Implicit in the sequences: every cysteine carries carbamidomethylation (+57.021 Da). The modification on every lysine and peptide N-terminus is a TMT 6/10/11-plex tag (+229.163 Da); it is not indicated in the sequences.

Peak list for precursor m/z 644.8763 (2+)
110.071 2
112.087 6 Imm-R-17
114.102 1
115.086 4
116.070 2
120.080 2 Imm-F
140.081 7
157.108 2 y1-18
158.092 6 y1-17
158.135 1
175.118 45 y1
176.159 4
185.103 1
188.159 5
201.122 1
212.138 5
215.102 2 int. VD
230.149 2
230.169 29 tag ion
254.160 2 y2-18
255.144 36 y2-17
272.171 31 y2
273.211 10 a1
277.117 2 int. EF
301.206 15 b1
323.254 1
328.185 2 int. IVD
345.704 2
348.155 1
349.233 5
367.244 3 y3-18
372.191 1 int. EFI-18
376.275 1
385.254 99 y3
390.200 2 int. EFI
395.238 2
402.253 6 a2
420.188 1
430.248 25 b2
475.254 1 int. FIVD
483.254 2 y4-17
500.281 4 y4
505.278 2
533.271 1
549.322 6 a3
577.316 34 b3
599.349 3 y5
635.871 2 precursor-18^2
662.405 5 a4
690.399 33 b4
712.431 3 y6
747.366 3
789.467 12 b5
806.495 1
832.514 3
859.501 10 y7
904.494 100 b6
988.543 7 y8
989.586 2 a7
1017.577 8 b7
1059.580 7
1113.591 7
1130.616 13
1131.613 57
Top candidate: AEFIVDIPR (secure)
Modified residues: only the fixed ones
Formula: C57[13C]4H98N13[15N]O16
Precursor mass error: -0.7 ppm
Share of listed intensity explained: 80%
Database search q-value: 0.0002
Source protein: Complement component C3 (NvC3-1, B9X080)
Taxon: Nematostella vectensis
Measured neutral mass: 1287.738 Da

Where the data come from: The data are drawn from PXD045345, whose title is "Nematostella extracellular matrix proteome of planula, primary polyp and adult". Derived from Nematostella vectensis. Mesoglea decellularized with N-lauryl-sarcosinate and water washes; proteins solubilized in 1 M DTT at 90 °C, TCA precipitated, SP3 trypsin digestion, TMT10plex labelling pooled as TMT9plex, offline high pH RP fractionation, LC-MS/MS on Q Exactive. Conditions of this sample: material: decellularized mesoglea (extracellular matrix). Digested with trypsin. Instrument of acquisition: Q Exactive.